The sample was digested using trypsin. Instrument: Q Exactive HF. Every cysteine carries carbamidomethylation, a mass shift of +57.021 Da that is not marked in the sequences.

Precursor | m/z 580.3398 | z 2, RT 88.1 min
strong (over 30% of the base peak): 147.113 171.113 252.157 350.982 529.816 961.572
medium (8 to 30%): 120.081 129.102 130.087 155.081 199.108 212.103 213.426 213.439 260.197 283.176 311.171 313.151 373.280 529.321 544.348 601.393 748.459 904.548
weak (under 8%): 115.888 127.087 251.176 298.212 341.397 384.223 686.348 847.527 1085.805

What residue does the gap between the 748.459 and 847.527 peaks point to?
Taking the difference yields 99.068, in agreement with valine (V), residue mass 99.068.

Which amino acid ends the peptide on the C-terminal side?
Residue: lysine (K).

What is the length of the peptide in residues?
Length: 11 residues.

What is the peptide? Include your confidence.
TPGGVFLN[Deamidated]LLK (confidence 98%)

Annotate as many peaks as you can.
120.08 (F immonium); 127.09 (internal-PG-CO); 129.10 (y1-H2O); 130.09 (y1-NH3); 147.11 (y1); 155.08 (internal-PG); 171.11 (a2); 199.11 (b2); 212.10 (internal-PGG); 260.20 (y2); 311.17 (internal-PGGV); 313.15 (b4); 373.28 (y3); 529.82 (y10++); 601.39 (y5); 748.46 (y6); 847.53 (y7); 904.55 (y8); 961.57 (y9)

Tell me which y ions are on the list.
y1, y2, y3, y5, y6, y7, y8, y9 and y10.

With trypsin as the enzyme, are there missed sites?
There are none.